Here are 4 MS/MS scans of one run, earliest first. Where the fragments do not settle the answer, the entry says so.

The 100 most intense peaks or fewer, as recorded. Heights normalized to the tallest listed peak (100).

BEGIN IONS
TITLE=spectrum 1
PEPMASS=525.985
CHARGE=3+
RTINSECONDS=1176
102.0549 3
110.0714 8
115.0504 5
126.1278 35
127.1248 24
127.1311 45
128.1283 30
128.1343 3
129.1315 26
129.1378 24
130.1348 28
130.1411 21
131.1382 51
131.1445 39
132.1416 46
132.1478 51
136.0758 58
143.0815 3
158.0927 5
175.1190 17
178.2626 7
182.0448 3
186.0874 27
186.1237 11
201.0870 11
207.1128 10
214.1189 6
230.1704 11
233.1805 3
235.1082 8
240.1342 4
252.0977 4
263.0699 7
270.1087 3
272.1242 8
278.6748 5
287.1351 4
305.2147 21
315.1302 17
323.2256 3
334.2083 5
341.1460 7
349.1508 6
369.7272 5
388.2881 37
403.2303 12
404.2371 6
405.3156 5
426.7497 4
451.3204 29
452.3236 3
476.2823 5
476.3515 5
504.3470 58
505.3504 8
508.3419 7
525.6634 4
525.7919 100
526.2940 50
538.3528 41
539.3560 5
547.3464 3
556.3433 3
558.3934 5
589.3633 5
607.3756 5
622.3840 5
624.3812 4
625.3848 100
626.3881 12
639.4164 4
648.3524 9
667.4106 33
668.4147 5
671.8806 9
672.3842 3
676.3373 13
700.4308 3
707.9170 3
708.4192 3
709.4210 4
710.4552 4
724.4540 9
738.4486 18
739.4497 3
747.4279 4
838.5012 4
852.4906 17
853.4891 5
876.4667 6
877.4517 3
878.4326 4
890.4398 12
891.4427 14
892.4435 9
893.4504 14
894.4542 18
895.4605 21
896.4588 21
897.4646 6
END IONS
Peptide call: K(+304.21)AYANVSSK(+304.21)
Posterior probability: 0.90
Not ruled out: none in contention
Modifications: a TMTpro tag on K1 and a TMTpro tag on K9; Bond coverage: 7 of 8; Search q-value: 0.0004; Organism: Mus musculus; Order not fixed by the main ion series: K1-A2
Fragment assignments: 625.38 y3 | 504.35 b2 | 136.08 imm(Y) | 131.14 reporter ion | 132.15 reporter ion | 132.14 reporter ion | 127.13 reporter ion | 538.35 y2 | 131.14 reporter ion | 126.13 reporter ion | 667.41 b3 | 128.13 reporter ion | 451.32 y1 | 130.13 reporter ion | 186.09 int. AN | 129.13 reporter ion | 129.14 reporter ion | 127.12 reporter ion | 130.14 reporter ion | 305.21 tag ion | 738.45 b4 | 852.49 b5 | 626.39 y3 13C | 186.12 int. NV-28 | 207.11 int. AY-28 | 724.45 y4 | 235.11 int. AY | 505.35 b2 13C | 214.12 int. NV | 349.15 int. YAN | 607.38 y3-18 | 668.41 b3 13C | 369.73 b4^2 | 539.36 y2 13C | 334.21 b3^2 | 158.09 int. AN-28 | 476.28 b6^2 | 853.49 b5 13C | 405.32 a1 | 476.35 a2 | 838.50 y5 | 639.42 a3 | 426.75 b5^2 | 710.46 a4 | 452.32 y1 13C | 739.45 b4 13C | 128.13 reporter ion

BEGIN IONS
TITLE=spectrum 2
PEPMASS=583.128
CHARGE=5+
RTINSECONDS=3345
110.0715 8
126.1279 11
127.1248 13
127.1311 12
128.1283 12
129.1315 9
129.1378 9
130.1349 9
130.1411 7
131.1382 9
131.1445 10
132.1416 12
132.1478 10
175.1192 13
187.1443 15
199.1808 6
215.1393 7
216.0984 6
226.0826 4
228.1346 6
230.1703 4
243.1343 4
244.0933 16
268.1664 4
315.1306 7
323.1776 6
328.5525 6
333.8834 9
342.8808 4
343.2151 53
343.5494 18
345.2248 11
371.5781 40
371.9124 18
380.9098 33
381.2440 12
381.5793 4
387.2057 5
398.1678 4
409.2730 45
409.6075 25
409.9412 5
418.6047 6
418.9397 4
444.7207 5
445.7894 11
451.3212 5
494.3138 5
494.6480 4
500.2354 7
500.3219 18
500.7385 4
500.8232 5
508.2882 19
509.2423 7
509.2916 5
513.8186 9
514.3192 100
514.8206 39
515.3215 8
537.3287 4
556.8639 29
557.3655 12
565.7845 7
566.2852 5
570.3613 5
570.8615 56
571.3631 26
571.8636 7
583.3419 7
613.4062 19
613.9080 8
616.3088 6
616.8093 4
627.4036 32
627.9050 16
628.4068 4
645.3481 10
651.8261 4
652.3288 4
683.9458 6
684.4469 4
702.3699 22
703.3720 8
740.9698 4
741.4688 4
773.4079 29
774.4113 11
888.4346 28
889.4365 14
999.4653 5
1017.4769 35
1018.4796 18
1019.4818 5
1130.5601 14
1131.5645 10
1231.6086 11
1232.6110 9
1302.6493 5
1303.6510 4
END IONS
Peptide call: (+304.21)-K(+304.21)H(+15.99)HLIINEATLEDAGHYAVR
Posterior probability: 0.50
Not ruled out: (+304.21)-K(+304.21)HH(+15.99)LIINEATLEDAGHYAVR (confidence 0.25)
Same sequence; the site is what is uncertain.
Fragment assignments for the first candidate: 514.32 b3^2 | 570.86 b4^2 | 343.22 b3^3 | 514.82 b3^2 13C | 1017.48 y9 | 380.91 b4^3 | 627.40 b5^2 | 773.41 y7 | 888.43 y8 | 571.36 b4^2 13C | 702.37 y6 | 508.29 y4 | 1018.48 y9 13C | 343.55 b3^3 13C | 627.91 b5^2 13C | 244.09 int. NE | 187.14 int. TL-28 | 1130.56 y10 | 889.44 y8 13C | 127.12 reporter ion | 175.12 y1 | 127.13 reporter ion | 381.24 b4^3 13C | 128.13 reporter ion | 132.14 reporter ion | 1231.61 y11 | 774.41 y7 13C | 445.79 b2^2 | 126.13 reporter ion | 345.22 y3 | 132.15 reporter ion | 131.14 reporter ion | 1131.56 y10 13C | 645.35 y5 | 1232.61 y11 13C | 129.13 reporter ion | 131.14 reporter ion | 130.13 reporter ion | 129.14 reporter ion | 703.37 y6 13C | 110.07 imm(H) | 515.32 b3^2 13C2 | 315.13 int. NEA | 509.24 y9^2 | 565.78 y10^2 | 215.14 int. TL | 571.86 b4^2 13C2 | 500.24 y9-18^2 | 130.14 reporter ion | 683.95 b6^2 | 616.31 y11^2 | 216.10 int. NE-28 | 323.18 y5^2 | 228.13 int. IN | 418.60 b5^3 | 494.31 b7^3 | 509.29 y4 13C | 999.47 y9-18 | 566.29 y10^2 13C | 1302.65 y12 | 1019.48 y9 13C2 | 444.72 y8^2 | 387.21 y7^2 | 500.74 y9-18^2 13C | 494.65 b7^3 13C | 741.47 b7^2 13C | 740.97 b7^2 | 226.08 int. NE-18 | 1303.65 y12 13C | 628.41 b5^2 13C2 | 652.33 y12^2 13C | 381.58 b4^3 13C2 | 616.81 y11^2 13C | 537.33 b8^3 | 418.94 b5^3 13C | 651.83 y12^2 | 243.13 int. LE | 684.45 b6^2 13C

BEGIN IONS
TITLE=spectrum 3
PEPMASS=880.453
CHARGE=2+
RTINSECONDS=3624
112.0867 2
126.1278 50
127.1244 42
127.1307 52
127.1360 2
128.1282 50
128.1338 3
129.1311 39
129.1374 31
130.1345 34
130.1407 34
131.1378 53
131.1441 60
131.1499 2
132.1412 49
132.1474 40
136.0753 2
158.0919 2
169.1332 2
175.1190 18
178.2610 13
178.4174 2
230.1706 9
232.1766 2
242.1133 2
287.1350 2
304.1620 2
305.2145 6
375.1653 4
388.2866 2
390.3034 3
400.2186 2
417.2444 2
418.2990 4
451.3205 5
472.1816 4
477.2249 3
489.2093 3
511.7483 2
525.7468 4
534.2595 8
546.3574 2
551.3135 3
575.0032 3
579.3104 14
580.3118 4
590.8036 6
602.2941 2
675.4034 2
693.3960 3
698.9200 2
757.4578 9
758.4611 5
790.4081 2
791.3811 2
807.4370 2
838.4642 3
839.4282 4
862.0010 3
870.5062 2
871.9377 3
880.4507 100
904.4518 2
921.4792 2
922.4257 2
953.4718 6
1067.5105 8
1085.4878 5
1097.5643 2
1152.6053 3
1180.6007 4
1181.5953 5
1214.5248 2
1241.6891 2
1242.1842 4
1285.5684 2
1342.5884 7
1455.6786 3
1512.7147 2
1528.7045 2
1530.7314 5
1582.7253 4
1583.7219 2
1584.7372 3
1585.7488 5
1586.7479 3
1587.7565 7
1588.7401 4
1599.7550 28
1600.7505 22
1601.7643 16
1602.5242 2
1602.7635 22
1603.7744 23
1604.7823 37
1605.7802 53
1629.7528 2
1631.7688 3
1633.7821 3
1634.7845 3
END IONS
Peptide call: (+304.21)-Q(-17.03)YPYNNLYLER
Posterior probability: 0.75
Not ruled out: none in contention
Fragment assignments: 880.45 p^2 | 131.14 reporter ion | 131.14 reporter ion | 127.13 reporter ion | 126.13 reporter ion | 128.13 reporter ion | 132.14 reporter ion | 127.12 reporter ion | 132.15 reporter ion | 129.13 reporter ion | 130.14 reporter ion | 130.13 reporter ion | 129.14 reporter ion | 175.12 y1 | 579.31 b2 | 534.26 y8-17^2 | 1067.51 b6 | 305.21 tag ion | 953.47 b5 | 1181.60 y9 | 1180.60 b7 | 375.17 int. PYN | 839.43 b4 | 580.31 b2 13C | 128.13 reporter ion | 489.21 int. PYNN | 693.40 y5 | 551.31 a2 | 871.94 p-17^2 | 1152.61 a7 | 921.48 y7 | 807.44 y6 | 136.08 imm(Y) | 158.09 y1-17 | 417.24 y3 | 790.41 y6-17 | 904.45 y7-17 | 304.16 y2 | 602.29 int. PYNNL | 287.14 y2-17 | 131.15 reporter ion | 400.22 y3-17 | 112.09 imm(R-17) | 127.14 reporter ion

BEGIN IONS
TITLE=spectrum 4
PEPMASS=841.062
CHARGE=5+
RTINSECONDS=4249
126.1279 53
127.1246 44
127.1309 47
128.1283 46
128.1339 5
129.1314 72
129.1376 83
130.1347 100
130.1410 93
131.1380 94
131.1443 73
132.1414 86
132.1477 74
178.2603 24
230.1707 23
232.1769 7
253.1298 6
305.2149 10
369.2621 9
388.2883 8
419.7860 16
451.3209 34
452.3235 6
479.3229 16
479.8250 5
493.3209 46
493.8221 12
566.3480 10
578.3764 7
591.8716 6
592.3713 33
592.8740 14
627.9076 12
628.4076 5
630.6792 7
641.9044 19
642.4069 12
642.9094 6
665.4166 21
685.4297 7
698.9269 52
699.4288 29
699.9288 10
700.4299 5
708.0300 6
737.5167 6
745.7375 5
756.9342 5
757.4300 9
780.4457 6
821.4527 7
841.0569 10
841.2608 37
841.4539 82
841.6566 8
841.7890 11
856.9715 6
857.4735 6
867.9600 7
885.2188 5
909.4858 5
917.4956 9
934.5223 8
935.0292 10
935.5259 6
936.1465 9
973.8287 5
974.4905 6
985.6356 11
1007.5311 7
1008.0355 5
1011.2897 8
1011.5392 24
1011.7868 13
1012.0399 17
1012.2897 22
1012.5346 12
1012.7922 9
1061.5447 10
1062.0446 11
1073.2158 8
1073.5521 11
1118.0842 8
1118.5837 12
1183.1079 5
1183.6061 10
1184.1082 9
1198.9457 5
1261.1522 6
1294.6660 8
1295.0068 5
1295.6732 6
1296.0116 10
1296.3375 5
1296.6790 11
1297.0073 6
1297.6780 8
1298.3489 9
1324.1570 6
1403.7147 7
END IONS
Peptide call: unidentified

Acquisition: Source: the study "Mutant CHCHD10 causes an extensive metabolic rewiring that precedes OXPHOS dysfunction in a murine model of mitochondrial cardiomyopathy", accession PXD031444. Species sampled: Mus musculus. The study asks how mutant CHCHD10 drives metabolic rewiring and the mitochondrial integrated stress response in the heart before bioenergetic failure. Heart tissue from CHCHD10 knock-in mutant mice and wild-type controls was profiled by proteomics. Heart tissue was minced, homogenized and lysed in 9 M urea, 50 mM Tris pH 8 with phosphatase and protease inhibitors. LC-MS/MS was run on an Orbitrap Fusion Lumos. Proteolysis: trypsin. Recorded with HCD fragmentation (instrument: Orbitrap Fusion Lumos).